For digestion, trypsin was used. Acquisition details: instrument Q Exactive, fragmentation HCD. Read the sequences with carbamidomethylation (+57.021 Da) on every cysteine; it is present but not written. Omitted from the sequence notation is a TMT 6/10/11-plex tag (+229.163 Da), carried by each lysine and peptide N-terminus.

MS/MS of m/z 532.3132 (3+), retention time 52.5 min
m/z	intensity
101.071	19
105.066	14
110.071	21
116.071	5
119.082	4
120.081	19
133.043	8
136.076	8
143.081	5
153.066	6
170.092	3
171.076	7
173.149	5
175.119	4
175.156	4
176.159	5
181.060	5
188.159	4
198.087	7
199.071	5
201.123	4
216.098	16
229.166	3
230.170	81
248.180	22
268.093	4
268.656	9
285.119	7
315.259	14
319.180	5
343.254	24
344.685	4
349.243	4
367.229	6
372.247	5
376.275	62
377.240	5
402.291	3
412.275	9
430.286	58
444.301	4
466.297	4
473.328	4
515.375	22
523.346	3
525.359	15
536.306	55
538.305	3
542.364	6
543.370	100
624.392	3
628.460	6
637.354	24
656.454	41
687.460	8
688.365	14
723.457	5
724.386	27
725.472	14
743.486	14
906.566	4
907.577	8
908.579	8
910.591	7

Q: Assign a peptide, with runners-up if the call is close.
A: ISIISQSTCK, 0.99

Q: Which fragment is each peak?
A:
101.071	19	immonium Q
105.066	14	?
110.071	21	?
116.071	5	?
119.082	4	?
120.081	19	?
133.043	8	immonium C(cam)
136.076	8	?
143.081	5	?
153.066	6	?
170.092	3	?
171.076	7	?
173.149	5	?
175.119	4	?
175.156	4	?
176.159	5	?
181.060	5	?
188.159	4	?
198.087	7	internal SQ-H2O
199.071	5	?
201.123	4	internal SI
216.098	16	internal SQ
229.166	3	?
230.170	81	cleaved tag
248.180	22	?
268.093	4	?
268.656	9	y2^2
285.119	7	?
315.259	14	a1
319.180	5	y3^2
343.254	24	b1
344.685	4	?
349.243	4	?
367.229	6	?
372.247	5	?
376.275	62	y1
377.240	5	?
402.291	3	a2
412.275	9	b2-H2O
430.286	58	b2
444.301	4	?
466.297	4	?
473.328	4	?
515.375	22	a3
523.346	3	?
525.359	15	b3-H2O
536.306	55	y2
538.305	3	?
542.364	6	?
543.370	100	b3
624.392	3	?
628.460	6	a4
637.354	24	y3
656.454	41	b4
687.460	8	?
688.365	14	?
723.457	5	?
724.386	27	y4
725.472	14	b5-H2O
743.486	14	b5
906.566	4	?
907.577	8	?
908.579	8	?
910.591	7	?